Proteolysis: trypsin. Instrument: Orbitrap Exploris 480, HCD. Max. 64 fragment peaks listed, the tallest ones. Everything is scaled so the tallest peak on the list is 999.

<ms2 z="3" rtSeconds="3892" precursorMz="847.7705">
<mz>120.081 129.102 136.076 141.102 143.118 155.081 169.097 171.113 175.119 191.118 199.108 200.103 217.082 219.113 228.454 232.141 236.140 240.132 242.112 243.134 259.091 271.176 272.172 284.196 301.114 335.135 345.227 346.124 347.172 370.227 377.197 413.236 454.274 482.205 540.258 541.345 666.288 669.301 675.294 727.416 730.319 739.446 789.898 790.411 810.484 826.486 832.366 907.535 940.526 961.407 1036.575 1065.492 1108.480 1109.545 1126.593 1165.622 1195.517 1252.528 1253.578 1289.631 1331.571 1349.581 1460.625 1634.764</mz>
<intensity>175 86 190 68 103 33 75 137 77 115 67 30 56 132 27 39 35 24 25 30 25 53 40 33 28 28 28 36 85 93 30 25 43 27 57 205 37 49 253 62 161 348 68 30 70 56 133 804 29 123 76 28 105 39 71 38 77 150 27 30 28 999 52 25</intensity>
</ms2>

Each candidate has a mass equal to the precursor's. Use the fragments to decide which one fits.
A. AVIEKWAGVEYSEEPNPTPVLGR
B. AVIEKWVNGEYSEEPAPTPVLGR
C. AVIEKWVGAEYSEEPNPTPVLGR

B = AVIEKWVNGEYSEEPAPTPVLGR. Ion types: b and y; matched: 11 for A, 21 for B and 12 for C.

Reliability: high, 99%
Ions assigned:
- y1, 175.12
- y2, 232.14
- y3, 345.23
- y5, 541.35
- y7, 739.45
- y7++, 370.23
- y8, 810.48
- y9, 907.54
- y9++, 454.27
- y10, 1036.58
- y11, 1165.62
- b2, 171.11
- b3, 284.20
- b4, 413.24
- b5++, 271.18
- b6, 727.42
- b7, 826.49
- b8, 940.53
- b10, 1126.59
- b11, 1289.63
- b14, 1634.76
- b10-NH3, 1109.55
- a2, 143.12
- internal PA-CO, 141.10
- internal PA, 169.10
- internal PT, 199.11
- internal SE, 217.08
- internal IE, 243.13
- internal EE, 259.09
- internal NGE, 301.11
- internal SEE, 346.12
- imm(Y), 136.08
Probably mixed in: FAQPGSFEYEYAMR (2+, m/z 848.38): b2 219.11, b3 347.17, y3 377.20, y4 540.26, y5 669.30, y6 832.37, y7 961.41, y8 1108.48, y9 1195.52, y10 1252.53, y11 1349.58